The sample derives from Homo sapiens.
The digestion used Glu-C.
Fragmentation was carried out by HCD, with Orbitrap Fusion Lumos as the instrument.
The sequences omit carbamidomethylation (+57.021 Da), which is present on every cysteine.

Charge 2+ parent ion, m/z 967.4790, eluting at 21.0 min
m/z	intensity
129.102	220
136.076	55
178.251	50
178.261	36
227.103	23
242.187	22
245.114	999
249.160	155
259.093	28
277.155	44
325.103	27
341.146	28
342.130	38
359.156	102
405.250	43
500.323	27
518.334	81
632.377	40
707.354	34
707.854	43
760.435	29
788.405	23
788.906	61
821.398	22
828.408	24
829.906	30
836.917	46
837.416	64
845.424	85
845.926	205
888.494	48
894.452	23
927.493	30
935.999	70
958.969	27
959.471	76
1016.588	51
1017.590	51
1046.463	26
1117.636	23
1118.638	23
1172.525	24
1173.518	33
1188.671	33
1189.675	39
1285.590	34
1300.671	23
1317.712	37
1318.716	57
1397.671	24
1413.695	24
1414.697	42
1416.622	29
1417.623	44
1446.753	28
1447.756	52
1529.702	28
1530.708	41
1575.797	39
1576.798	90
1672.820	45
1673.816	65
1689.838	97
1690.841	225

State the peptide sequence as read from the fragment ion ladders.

The precursor, m/z 967.4790 with charge state 2+, has neutral mass 1932.943 Da.

Stepping through the y ions from the C-terminus, beginning from water plus a proton (19.018):
y2 245.114: +226.096 = perhaps E + P (order unknown)
y3 359.156: +114.042 = N
y ion 1046.463: +687.307 = a gap of unknown composition
y ion 1416.622: +370.159 = a gap of unknown composition
y ion 1529.702: +113.080 = L/I
Subtracting the last y ion from MH+: 404.25 = a gap of unknown composition

b series, reading in from the N-terminus, initial value a proton (1.007):
b2 277.155: +276.148 = perhaps L/I + Y (order unknown)
b3 405.250: +128.095 = K
b4 518.334: +113.084 = L/I
b5 632.377: +114.043 = N
b6 760.435: +128.058 = Q
b7 888.494: +128.059 = Q
b8 1016.588: +128.094 = K
b9 1117.636: +101.048 = T
b10 1188.671: +71.035 = A
b11 1317.712: +129.041 = E
b12 1446.753: +129.041 = E
b13 1575.797: +129.044 = E
b14 1689.838: +114.041 = N
End of the b ladder to MH+ - H2O: 226.10 = perhaps E + P (order unknown)

Sequence with mass gaps: [276.148]KLNQQKTAEEEN[226.096]. Mass does not tell L from I, so L stands for either.

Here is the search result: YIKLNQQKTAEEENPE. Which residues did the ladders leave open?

276.148 Da is YI, whose residues add up to 276.147.
226.096 Da is PE, whose residues add up to 226.095.
Total: 1932.943 Da calculated, 1932.943 Da from the precursor.

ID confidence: 0.99
Peak identities: 136.076 [immonium Y] | 227.103 [y2-H2O+] | 242.187 [internal IK] | 245.114 [y2+] | 249.160 [a2+] | 259.093 [internal EE] | 277.155 [b2+] | 341.146 [y3-H2O+] | 342.130 [y3-NH3+] | 359.156 [y3+] | 405.250 [b3+] | 500.323 [b4-H2O+] | 518.334 [b4+] | 632.377 [b5+] | 760.435 [b6+] | 788.405 [b13++] | 836.917 [b14-NH3++] | 837.416 [b14-NH3++ isotope] | 845.424 [b14++] | 888.494 [b7+] | 958.969 [p-NH3++] | 1016.588 [b8+] | 1017.590 [b8+ isotope] | 1046.463 [y9+] | 1117.636 [b9+] | 1118.638 [b9+ isotope] | 1188.671 [b10+] | 1189.675 [b10+ isotope] | 1317.712 [b11+] | 1318.716 [b11+ isotope] | 1416.622 [y12+] | 1417.623 [y12+ isotope] | 1446.753 [b12+] | 1529.702 [y13+] | 1530.708 [y13+ isotope] | 1575.797 [b13+] | 1672.820 [b14-NH3+] | 1673.816 [b14-NH3+ isotope] | 1689.838 [b14+]